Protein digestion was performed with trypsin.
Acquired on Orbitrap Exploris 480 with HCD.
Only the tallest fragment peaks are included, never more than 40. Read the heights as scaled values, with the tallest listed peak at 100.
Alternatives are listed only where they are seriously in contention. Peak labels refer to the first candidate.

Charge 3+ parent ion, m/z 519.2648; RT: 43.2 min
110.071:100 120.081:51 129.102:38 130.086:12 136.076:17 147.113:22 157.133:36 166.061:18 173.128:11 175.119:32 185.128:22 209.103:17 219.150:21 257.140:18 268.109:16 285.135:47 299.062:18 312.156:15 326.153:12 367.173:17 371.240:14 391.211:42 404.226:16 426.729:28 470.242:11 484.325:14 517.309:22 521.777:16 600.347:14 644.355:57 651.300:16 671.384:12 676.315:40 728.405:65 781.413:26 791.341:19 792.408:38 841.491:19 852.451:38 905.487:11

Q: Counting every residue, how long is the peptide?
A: 13 residues.

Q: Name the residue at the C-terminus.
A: R = arginine.

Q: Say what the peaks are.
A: 175.119 -> y1, 404.226 -> y3, 517.309 -> y4, 792.408 -> y7, 905.487 -> y8, 521.777 -> y9++, 470.242 -> y12+++, 285.135 -> b2, 651.300 -> b5, 326.153 -> b5++, 600.347 -> y5-CH4SO, 671.384 -> y6-CH4SO, 728.405 -> y7-CH4SO, 841.491 -> y8-CH4SO, 257.140 -> a2, 367.173 -> int(HTQ), 110.071 -> imm. H, 120.081 -> imm. F

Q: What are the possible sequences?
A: FHTQHLGAM(ox)LTQR
Probability: 0.99